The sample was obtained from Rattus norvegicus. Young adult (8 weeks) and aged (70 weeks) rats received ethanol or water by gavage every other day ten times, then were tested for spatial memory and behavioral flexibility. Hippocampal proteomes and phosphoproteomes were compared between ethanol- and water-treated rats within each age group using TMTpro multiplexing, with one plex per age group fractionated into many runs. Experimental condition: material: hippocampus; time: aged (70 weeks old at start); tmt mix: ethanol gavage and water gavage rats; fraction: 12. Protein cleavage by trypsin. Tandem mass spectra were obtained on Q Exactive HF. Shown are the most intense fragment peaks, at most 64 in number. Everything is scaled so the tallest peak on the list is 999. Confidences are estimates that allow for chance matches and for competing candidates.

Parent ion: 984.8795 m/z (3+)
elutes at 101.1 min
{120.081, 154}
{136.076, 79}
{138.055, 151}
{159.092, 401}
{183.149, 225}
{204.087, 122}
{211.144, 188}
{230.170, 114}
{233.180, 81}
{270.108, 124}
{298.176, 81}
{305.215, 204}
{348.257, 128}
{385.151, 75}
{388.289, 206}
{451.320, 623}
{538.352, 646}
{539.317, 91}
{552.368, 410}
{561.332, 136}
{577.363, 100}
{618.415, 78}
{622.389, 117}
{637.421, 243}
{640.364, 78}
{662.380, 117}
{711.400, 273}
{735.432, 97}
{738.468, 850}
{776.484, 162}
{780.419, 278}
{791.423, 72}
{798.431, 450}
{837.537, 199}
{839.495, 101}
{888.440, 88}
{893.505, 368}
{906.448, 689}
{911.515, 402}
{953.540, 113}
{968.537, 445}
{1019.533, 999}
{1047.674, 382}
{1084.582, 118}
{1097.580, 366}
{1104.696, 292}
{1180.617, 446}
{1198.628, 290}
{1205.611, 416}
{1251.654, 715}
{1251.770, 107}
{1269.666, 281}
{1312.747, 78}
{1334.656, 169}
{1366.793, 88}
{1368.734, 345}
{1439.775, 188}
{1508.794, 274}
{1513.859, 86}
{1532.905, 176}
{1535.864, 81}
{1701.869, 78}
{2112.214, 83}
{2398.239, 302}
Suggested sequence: [TMTpro]-AYTASLGETAVAFDFGPLVTVSK[TMTpro] (high)
PTMs: a TMTpro tag on the N-terminus and a TMTpro tag on K23; Elemental formula: C124[13C]14H216N26[15N]4O40; Matched intensity: 60%; Bonds covered: 20 of 22; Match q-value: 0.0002; Protein: Nuclear pore complex protein Nup88 (Nup88, O08658); Residues: 231-253
Labelled peaks:
451.320: y1 +K[TMTpro]
538.352: y2 +S
637.421: y3 +V
738.468: y4 +T
837.537: y5 +V
1047.674: y7 +PL
1104.696: y8 +G
1251.770: y9 +F
1366.793: y10 +D
1513.859: y11 +F
539.317: b2 +[TMTpro]-AY
640.364: b3 +T
711.400: b4 +A
798.431: b5 +S
911.515: b6 +L
968.537: b7 +G
1097.580: b8 +E
1198.628: b9 +T
1269.666: b10 +A
1368.734: b11 +V
1439.775: b12 +A
1701.869: b14 +FD
780.419: b5-H2O
893.505: b6-H2O
1180.617: b9-H2O
1251.654: b10-H2O
348.257: a1
183.149: int(PL-CO)
211.144: int(PL)
120.081: F immonium
136.076: Y immonium
305.215: tag ion